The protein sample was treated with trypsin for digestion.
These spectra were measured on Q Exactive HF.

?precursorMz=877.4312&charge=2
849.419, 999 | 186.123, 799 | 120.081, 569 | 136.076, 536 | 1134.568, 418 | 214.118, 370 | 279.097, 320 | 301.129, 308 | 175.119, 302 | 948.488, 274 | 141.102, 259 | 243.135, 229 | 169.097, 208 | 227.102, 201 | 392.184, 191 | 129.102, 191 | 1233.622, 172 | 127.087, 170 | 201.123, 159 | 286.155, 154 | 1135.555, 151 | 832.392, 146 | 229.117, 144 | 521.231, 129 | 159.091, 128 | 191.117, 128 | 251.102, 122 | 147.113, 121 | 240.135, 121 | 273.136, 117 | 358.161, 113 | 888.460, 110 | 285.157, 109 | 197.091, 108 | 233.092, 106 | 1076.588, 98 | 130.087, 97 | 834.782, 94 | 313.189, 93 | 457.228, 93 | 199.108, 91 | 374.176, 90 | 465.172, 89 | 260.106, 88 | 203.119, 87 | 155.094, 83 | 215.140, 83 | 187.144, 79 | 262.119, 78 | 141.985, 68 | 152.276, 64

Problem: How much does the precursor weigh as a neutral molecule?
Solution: 1752.848 Da, found by subtracting 1.00728 from the m/z and multiplying the difference by 2.

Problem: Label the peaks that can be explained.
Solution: 175.119 (y1), 849.419 (y7), 948.488 (y8), 1134.568 (y9), 1233.622 (y10), 279.097 (b2), 392.184 (b3), 832.392 (y7-NH3), 251.102 (a2), 358.161 (int. DLE), 457.228 (int. DLEV), 136.076 (imm. Y), 159.091 (imm. W)

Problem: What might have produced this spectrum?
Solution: YDLEVWVPAQNTYR
Certainty: 0.99
Other candidates: none

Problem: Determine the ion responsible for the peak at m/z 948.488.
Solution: m/z 948.488: y8, the last 8 residues (VPAQNTYR), charge 1+.